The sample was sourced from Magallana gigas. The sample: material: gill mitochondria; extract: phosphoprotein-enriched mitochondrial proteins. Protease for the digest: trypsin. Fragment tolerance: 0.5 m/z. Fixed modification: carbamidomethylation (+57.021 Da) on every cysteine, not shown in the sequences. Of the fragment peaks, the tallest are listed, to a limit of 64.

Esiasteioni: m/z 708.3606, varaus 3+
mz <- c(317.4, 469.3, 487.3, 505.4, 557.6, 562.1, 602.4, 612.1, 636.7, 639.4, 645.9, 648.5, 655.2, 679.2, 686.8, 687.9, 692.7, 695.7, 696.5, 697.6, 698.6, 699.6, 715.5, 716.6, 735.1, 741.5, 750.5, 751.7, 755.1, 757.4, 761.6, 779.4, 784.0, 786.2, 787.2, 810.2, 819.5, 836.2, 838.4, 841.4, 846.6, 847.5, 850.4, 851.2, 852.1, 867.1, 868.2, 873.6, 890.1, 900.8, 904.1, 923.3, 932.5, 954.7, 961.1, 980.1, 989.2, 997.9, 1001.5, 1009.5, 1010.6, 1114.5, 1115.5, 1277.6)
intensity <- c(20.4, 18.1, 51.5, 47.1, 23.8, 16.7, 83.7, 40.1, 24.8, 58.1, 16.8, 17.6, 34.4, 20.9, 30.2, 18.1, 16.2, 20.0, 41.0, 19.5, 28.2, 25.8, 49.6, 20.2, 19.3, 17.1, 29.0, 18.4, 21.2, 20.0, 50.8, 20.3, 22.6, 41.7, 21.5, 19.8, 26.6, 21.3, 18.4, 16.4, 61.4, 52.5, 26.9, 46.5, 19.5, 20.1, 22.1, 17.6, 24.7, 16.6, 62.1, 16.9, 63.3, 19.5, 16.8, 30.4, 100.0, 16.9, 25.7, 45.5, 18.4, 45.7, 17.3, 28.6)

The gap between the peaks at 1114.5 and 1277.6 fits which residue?
The distance between the peaks is 163.1, which fits the residue mass of tyrosine (Y), 163.1.

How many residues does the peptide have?
21 amino acid residues.

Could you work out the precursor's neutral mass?
2122.060 Da, found by subtracting 1.00728 from the m/z and multiplying the difference by 3.

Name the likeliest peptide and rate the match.
GASGNVATEDVLYMLDGLGIK
Reliability: 0.99

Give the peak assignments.
469.3	y5-H2O
487.3	y5
505.4	y9²⁺
557.6	b12²⁺
562.1	y10²⁺
602.4	y6
639.4	b13²⁺
715.5	y7
716.6	y7+i
761.6	b15²⁺
784.0	y14²⁺
838.4	b17-H2O²⁺
846.6	y8
904.1	b18²⁺
932.5	b19²⁺
954.7	y18²⁺
980.1	b20-H2O²⁺
989.2	b20²⁺
997.9	y19²⁺
1001.5	b11
1009.5	y9
1010.6	y9+i
1114.5	b12
1115.5	b12+i
1277.6	b13

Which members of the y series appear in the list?
y5, y6, y7, y8, y9, y10, y14, y18 and y19.

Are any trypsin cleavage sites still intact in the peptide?
No missed cleavages.

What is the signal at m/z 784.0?
The ion y14²⁺ gives the peak at m/z 784.0; it corresponds to the last 14 residues (TEDVLYMLDGLGIK), charge 2+.

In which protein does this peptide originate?
hydroxymethylglutaryl-CoA lyase (CGI_10014727, K1QY22), residues 246 to 266.